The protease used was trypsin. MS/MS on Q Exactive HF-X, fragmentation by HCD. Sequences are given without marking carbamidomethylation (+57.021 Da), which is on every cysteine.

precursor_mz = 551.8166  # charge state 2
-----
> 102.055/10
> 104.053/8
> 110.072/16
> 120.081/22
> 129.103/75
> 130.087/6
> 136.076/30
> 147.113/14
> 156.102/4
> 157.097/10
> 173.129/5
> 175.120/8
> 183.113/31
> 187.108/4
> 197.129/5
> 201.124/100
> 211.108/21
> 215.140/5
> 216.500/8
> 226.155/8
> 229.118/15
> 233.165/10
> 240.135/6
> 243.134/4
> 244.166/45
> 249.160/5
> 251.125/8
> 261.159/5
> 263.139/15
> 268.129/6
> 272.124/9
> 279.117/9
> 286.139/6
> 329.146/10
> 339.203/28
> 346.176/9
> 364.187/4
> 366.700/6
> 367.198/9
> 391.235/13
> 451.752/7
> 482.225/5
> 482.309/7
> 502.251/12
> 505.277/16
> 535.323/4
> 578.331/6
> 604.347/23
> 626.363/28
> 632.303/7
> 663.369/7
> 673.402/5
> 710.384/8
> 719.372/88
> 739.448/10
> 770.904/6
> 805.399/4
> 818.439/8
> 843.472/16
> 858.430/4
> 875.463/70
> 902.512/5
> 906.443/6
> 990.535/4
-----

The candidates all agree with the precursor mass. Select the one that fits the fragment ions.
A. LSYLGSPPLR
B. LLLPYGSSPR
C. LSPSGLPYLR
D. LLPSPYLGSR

LSYLGSPPLR, candidate A.

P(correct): 99%
Peak assignments: [(175.120, "y1+"), (482.309, "y4+"), (626.363, "y6+"), (739.448, "y7+"), (902.512, "y8+"), (201.124, "b2+"), (364.187, "b3+"), (183.113, "b2-H2O+"), (346.176, "b3-H2O+"), (173.129, "a2+"), (136.076, "Y immonium")]
Another precursor seems to contribute: EVGVDVNFPK, 2+, precursor 552.29. Ions: y1+ 147.113, b2+ 229.118, y2+ 244.166, b3+ 286.139, y3+ 391.235, y4+ 505.277, y5+ 604.347, y6+ 719.372, y7+ 818.439, y8+ 875.463